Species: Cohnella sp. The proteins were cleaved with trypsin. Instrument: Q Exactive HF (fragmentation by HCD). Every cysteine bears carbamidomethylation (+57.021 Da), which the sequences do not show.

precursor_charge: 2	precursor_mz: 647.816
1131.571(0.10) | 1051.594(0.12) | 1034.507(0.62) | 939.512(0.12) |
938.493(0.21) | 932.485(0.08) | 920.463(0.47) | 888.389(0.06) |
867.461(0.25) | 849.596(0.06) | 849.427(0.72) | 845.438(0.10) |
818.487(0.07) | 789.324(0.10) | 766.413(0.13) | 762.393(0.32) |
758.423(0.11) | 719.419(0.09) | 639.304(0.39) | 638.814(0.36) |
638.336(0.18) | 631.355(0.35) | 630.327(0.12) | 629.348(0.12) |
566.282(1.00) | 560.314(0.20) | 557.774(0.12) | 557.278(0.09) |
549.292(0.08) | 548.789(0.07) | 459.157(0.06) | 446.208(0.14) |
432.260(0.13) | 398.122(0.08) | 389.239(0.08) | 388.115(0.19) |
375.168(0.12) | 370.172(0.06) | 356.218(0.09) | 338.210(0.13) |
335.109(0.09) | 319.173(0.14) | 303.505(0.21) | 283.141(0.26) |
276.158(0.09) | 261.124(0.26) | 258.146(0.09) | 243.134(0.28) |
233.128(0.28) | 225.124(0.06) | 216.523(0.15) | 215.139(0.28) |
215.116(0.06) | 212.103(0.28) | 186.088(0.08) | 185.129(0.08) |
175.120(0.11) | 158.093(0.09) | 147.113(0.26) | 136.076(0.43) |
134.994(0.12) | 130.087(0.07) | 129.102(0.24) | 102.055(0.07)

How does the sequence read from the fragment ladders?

Given a precursor m/z of 647.816 and a charge of 2+, the neutral mass equals 1293.617 Da.

From the C-terminus, the y series, with water plus one proton (19.018) as its origin:
y1 175.120: +156.102 = R
y3 319.173: +144.053 = a gap consistent with G + S
y4 432.260: +113.087 = L/I
y5 560.314: +128.054 = Q
y6 631.355: +71.041 = A
y7 762.393: +131.038 = M
y8 849.427: +87.034 = S
y9 920.463: +71.036 = A
y10 1034.507: +114.044 = N
y11 1131.571: +97.064 = P
Step from the last y ion to MH+: 163.05 = Y

b ladder as read from the N-terminus, with a proton (1.007) as the base:
b2 261.124: +260.117 = a gap consistent with L/I + M(+15.99), or P + Y
b3 375.168: +114.044 = N
b4 446.208: +71.040 = A

Putting the steps together: YPNASMAQL[144.053]R. This is not a full sequence. L stands for leucine or isoleucine, which have the same mass.

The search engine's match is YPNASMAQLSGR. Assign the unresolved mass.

144.053: SG, 144.053 by calculation
Total: 1293.614 Da calculated, 1293.617 Da from the precursor.

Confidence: 0.99
Identified fragments: 175.120 y1, 319.173 y3, 432.260 y4, 560.314 y5, 631.355 y6, 762.393 y7, 849.427 y8, 920.463 y9, 1034.507 y10, 1131.571 y11, 566.282 y11++, 261.124 b2, 375.168 b3, 446.208 b4, 158.093 y1-NH3, 215.116 y2-NH3, 557.278 y11-H2O++, 557.774 y11-NH3++, 233.128 a2, 638.814 parent-H2O++, 639.304 parent-NH3++, 186.088 int NA, 212.103 int PN, 258.146 int LSG, 283.141 int PNA, 370.172 int PNAS, 136.076 imm(Y)